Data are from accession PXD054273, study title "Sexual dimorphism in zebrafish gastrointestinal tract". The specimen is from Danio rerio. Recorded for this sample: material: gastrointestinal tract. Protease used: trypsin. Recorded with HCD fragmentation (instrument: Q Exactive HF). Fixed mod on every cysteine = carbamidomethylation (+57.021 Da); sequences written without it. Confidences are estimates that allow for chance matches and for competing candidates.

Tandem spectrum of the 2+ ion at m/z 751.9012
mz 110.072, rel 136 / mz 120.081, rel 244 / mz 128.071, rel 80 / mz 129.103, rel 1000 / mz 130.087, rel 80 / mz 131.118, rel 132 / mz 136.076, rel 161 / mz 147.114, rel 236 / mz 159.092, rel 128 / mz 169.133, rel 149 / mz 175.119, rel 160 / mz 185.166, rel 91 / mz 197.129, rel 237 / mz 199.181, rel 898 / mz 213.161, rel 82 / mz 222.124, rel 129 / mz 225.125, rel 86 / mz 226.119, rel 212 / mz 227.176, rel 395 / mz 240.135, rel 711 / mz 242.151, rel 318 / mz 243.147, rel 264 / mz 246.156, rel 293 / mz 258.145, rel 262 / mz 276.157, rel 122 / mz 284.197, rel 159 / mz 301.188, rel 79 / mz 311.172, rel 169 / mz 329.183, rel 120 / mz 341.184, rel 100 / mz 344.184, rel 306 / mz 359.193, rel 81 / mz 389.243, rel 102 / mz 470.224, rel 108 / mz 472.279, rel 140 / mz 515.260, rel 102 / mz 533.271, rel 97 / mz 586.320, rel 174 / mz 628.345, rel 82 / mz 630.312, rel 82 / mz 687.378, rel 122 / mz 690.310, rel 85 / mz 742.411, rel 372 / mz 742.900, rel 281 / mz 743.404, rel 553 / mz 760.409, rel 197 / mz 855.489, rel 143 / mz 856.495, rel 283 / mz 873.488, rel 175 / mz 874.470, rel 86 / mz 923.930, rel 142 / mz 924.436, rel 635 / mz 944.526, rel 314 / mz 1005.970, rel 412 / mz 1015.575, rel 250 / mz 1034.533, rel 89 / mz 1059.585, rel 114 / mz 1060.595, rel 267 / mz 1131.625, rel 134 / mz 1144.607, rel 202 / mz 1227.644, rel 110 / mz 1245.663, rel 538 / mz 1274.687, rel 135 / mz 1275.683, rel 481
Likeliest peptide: EKTEAAIEELLEK (99%)
Modifications: none | Molecular formula: C65H111N15O25 | Theoretical neutral mass: 1501.7876 Da | Matched intensity: 42% | Bond coverage: 10 of 12 | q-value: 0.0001 | Protein: Surfactant protein Bb (sftpbb, B8JK19) | Position in protein: 169-181
Peak labels:
* 147.114 = y1
* 276.157 = y2
* 389.243 = y3
* 760.409 = y6
* 873.488 = y7
* 944.526 = y8
* 1015.575 = y9
* 1144.607 = y10
* 1245.663 = y11
* 687.378 = y12++
* 258.145 = b2
* 359.193 = b3
* 630.312 = b6
* 743.404 = b7
* 1227.644 = b11
* 129.103 = y1-H2O
* 130.087 = y1-NH3
* 742.411 = y6-H2O
* 855.489 = y7-H2O
* 240.135 = b2-H2O
* 341.184 = b3-H2O
* 470.224 = b4-H2O
* 742.900 = precursor-H2O++